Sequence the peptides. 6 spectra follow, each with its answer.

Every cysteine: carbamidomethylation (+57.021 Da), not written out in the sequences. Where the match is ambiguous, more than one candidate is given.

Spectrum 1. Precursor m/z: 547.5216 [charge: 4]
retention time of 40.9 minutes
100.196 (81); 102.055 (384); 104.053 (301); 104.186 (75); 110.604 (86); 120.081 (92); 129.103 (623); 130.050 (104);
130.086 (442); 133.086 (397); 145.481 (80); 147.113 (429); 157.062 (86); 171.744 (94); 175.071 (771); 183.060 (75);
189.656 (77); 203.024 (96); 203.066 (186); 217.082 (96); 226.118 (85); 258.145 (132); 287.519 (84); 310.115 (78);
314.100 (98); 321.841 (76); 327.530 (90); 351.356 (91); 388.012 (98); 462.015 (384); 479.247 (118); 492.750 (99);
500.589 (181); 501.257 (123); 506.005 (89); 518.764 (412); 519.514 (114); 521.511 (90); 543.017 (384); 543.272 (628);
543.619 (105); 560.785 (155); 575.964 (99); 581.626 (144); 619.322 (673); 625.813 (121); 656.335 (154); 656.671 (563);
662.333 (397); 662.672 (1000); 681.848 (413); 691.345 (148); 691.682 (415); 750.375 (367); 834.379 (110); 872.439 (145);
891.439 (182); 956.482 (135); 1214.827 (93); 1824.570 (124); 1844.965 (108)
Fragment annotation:
147.11  y1
560.79  y9(2+)
681.85  y11(2+)
750.38  y12(2+)
500.59  y12(3+)
581.63  y14(3+)
619.32  y15(3+)
662.33  y16(3+)
691.35  y17(3+)
518.76  y17(4+)
203.07  b2
129.10  y1-H2O
130.09  y1-NH3
258.15  y2-H2O
314.10  b3-H2O
175.07  a2
543.02  p-H2O(4+)
217.08  internal SE
102.06  imm(E)
104.05  imm(M)
543.27  p-H2O(4+) iso1
Peptide candidates:
- DSELDKHLESRVEEIMEK (confidence 0.90)
Mods: none
Error: +2.2 ppm
Precursor neutral mass: 2186.057 Da

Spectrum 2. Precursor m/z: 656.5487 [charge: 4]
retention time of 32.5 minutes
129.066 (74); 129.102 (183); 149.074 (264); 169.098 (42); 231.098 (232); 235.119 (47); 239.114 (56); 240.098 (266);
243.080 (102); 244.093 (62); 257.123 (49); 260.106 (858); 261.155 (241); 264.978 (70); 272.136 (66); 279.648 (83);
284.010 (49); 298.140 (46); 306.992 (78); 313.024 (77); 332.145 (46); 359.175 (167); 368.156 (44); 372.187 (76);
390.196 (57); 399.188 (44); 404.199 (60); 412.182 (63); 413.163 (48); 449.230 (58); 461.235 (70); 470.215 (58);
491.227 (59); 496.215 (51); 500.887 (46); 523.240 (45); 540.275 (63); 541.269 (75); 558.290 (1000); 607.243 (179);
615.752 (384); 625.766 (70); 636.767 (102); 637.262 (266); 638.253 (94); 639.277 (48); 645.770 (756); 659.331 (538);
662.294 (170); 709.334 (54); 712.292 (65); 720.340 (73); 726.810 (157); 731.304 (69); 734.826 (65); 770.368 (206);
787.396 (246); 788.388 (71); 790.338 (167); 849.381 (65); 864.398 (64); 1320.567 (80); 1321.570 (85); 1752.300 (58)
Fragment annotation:
261.16  y2
390.20  y3
461.24  y4
558.29  y5
279.65  y5(2+)
659.33  y6
787.40  y7
260.11  b2
359.18  b3
731.30  b6
790.34  b13(2+)
129.10  y1-H2O
372.19  y3-H2O
540.28  y5-H2O
770.37  y7-NH3
243.08  b2-NH3
169.10  internal PA
235.12  internal PH
244.09  internal DQ
257.12  internal QQ
298.14  internal PAE
399.19  internal TPAE
412.18  internal PAEN
Peptide candidates:
- MQVDQEEPHVEEQQQQTPAENK picked at isotope +1 (confidence 0.90)
Mods: none
Precursor neutral mass: 2622.166 Da (M+1 peak)

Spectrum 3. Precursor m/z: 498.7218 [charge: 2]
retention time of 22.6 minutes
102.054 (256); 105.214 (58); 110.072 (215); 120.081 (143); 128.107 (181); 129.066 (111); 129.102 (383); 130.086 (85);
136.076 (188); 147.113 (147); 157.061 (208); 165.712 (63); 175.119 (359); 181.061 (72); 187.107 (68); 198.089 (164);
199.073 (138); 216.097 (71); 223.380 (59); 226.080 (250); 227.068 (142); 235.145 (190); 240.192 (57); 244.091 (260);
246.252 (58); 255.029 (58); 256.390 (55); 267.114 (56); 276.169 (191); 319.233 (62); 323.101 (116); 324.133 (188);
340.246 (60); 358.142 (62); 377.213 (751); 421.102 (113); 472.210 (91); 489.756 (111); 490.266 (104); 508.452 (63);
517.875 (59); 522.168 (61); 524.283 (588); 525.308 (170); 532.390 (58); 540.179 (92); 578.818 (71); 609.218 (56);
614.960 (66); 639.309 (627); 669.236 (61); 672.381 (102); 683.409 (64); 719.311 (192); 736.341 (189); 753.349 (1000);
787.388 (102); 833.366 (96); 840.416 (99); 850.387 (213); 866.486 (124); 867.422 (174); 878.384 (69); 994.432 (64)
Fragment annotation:
175.12  y1
276.17  y2
377.21  y3
524.28  y4
639.31  y5
753.35  y6
244.09  b2
226.08  b2-H2O
227.07  b2-NH3
102.05  a1
216.10  a2
120.08  imm(F)
Peptide candidates:
- (ac)-SNNDFTTR (confidence 0.99)
Mods: acetylation on the N-terminus
Error: -1.8 ppm
Precursor neutral mass: 995.429 Da

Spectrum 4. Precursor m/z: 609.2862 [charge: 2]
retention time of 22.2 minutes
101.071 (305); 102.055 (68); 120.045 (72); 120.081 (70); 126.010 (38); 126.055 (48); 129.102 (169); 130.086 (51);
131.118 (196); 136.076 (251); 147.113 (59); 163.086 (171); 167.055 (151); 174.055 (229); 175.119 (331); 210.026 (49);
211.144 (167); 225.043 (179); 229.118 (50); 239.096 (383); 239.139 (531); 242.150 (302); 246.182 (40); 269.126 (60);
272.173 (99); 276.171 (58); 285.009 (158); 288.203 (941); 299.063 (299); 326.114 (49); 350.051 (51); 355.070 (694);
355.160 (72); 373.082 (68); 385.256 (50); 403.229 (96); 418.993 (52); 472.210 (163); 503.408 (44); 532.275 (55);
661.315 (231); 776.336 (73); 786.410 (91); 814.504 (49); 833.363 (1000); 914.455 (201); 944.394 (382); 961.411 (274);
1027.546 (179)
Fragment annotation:
175.12  y1
288.20  y2
403.23  y3
532.28  y4
661.32  y5
776.34  y6
833.36  y7
944.39  y8-NH3
472.21  y8-H2O(2+)
239.14  b2-H2O
229.12  internal DL
242.15  internal IQ
101.07  imm(Q)
102.06  imm(E)
Peptide candidates:
- (ac)-TIQGDEEDLR (confidence 0.99)
Mods: acetylation on the N-terminus
Error: +0.6 ppm
Precursor neutral mass: 1216.558 Da

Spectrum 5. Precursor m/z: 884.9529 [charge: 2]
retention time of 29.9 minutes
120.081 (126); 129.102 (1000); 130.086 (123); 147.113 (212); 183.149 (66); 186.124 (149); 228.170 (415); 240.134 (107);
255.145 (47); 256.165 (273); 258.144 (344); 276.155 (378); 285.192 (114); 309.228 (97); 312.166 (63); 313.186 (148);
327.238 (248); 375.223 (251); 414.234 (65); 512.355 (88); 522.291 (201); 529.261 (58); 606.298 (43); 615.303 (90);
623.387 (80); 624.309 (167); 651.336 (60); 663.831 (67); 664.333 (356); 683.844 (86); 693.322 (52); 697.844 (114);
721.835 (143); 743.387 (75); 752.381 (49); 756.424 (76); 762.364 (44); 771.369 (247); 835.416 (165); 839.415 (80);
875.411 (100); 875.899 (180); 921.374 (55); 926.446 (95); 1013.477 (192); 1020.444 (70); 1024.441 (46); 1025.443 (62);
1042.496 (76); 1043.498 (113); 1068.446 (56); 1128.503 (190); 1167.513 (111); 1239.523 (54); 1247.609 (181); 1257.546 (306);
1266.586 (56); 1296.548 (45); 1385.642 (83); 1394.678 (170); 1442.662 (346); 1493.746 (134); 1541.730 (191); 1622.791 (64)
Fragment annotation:
147.11  y1
276.16  y2
375.22  y3
522.29  y4
651.34  y5
752.38  y6
839.42  y7
926.45  y8
1013.48  y9
1128.50  y10
1257.55  y11
1385.64  y12
693.32  y12(2+)
1442.66  y13
721.84  y13(2+)
1541.73  y14
771.37  y14(2+)
835.42  y15(2+)
228.17  b2
327.24  b3
512.36  b5
756.42  b7
1247.61  b12
624.31  b12(2+)
1394.68  b13
697.84  b13(2+)
1493.75  b14
1622.79  b15
129.10  y1-H2O
130.09  y1-NH3
258.14  y2-H2O
762.36  y14-H2O(2+)
309.23  b3-H2O
623.39  b6-H2O
615.30  b12-H2O(2+)
186.12  internal GK
285.19  internal KVG
414.23  internal VGKE
120.08  imm(F)
Peptide candidates:
- VKVGKEDSSSTEFVEK (confidence 0.99)
Mods: none
Error: +1.2 ppm
Precursor neutral mass: 1767.891 Da

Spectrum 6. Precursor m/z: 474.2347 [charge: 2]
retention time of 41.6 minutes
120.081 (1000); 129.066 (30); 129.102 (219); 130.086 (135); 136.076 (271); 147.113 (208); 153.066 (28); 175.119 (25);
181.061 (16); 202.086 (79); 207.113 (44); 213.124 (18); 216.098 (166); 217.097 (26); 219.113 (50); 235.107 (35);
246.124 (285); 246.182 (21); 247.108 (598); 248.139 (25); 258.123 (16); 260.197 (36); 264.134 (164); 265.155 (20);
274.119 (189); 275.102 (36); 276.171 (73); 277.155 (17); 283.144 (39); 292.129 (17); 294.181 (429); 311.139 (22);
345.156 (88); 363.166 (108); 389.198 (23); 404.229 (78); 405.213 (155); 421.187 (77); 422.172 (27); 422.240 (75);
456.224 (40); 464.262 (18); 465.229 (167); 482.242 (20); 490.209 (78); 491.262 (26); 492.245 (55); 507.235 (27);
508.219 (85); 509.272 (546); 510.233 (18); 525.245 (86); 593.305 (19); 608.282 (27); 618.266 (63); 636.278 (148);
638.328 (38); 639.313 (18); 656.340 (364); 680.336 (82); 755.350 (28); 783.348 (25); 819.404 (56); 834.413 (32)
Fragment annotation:
147.11  y1
294.18  y2
422.24  y3
509.27  y4
656.34  y5
819.40  y6
292.13  b2
129.10  y1-H2O
130.09  y1-NH3
276.17  y2-H2O
277.16  y2-NH3
404.23  y3-H2O
405.21  y3-NH3
491.26  y4-H2O
492.25  y4-NH3
638.33  y5-H2O
639.31  y5-NH3
274.12  b2-H2O
275.10  b2-NH3
421.19  b3-H2O
422.17  b3-NH3
508.22  b4-H2O
636.28  b5-H2O
783.35  b6-H2O
264.13  a2
465.23  p-H2O(2+)
207.11  internal FS-CO
216.10  internal SQ
217.10  internal FS-H2O
235.11  internal FS
283.14  internal YF-CO
311.14  internal YF
345.16  internal FSQ-H2O
363.17  internal FSQ
510.23  internal FSQF
120.08  imm(F)
136.08  imm(Y)
Peptide candidates:
- QYFSQFK (confidence 0.99)
Mods: none
Error: -0.0 ppm
Precursor neutral mass: 946.455 Da

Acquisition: The sample was obtained from Homo sapiens. Digestion: trypsin. How were the ions fragmented? By HCD.